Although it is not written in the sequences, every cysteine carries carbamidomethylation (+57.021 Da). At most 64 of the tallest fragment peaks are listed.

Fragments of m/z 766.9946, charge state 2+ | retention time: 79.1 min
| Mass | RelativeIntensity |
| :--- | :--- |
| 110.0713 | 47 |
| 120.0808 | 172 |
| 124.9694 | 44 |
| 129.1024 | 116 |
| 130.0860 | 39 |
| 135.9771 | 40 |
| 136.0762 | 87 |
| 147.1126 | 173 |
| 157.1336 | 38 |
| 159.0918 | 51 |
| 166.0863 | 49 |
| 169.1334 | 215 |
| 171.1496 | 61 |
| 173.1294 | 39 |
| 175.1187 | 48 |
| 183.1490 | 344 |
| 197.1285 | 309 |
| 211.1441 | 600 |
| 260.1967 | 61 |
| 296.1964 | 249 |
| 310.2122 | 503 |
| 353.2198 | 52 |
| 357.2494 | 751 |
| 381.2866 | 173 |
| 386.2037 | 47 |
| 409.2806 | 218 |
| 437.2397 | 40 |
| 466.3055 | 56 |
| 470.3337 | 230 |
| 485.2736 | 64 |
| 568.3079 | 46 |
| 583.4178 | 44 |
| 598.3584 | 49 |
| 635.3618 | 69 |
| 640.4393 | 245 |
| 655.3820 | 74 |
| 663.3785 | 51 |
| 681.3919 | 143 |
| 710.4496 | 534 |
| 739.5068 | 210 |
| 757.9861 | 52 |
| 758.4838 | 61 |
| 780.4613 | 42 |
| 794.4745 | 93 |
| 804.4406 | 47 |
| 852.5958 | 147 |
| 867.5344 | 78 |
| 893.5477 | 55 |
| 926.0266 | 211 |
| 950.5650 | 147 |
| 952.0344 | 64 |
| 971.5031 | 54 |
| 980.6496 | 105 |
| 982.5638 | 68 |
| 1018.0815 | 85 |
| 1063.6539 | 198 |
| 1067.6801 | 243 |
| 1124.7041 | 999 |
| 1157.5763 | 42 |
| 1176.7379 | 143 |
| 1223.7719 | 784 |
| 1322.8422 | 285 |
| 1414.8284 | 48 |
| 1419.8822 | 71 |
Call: LPVVGSQIVGLLPLK
Conf.: 99%
Calculated mass: 1531.9702 Da | Mass error: +2.9 ppm | Bonds covered: 14 of 14 | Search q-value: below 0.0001 | Precursor neutral mass: 1531.975 Da
Annotation: {"129.10": "y1-H2O", "130.09": "y1-NH3", "147.11": "y1", "169.13": "PV-CO internal", "183.15": "a2", "197.13": "PV internal", "211.14": "b2", "260.20": "y2", "296.20": "PVV internal", "310.21": "b3", "353.22": "PVVG internal", "357.25": "y3", "381.29": "a4", "386.20": "GSQI internal", "409.28": "b4", "466.31": "b5", "470.33": "y4", "568.31": "PVVGSQ internal", "583.42": "y5", "640.44": "y6", "663.38": "b7-H2O", "681.39": "b7", "710.45": "y14(2+)", "739.51": "y7", "757.99": "precursor-H2O(2+)", "758.48": "precursor-NH3(2+)", "794.47": "b8", "852.60": "y8", "893.55": "b9", "950.57": "b10", "980.65": "y9", "1063.65": "b11", "1067.68": "y10", "1124.70": "y11", "1176.74": "b12", "1223.77": "y12", "1322.84": "y13", "1419.88": "y14"}

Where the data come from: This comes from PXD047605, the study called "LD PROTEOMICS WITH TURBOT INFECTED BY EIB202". The sample was sourced from Scophthalmus maximus. Sample conditions: material: liver lipid droplets; time: 48 hours post-injection; treatment: PBS injection (control). The enzyme used for digestion was trypsin. MS/MS on Q Exactive HF, fragmentation by HCD.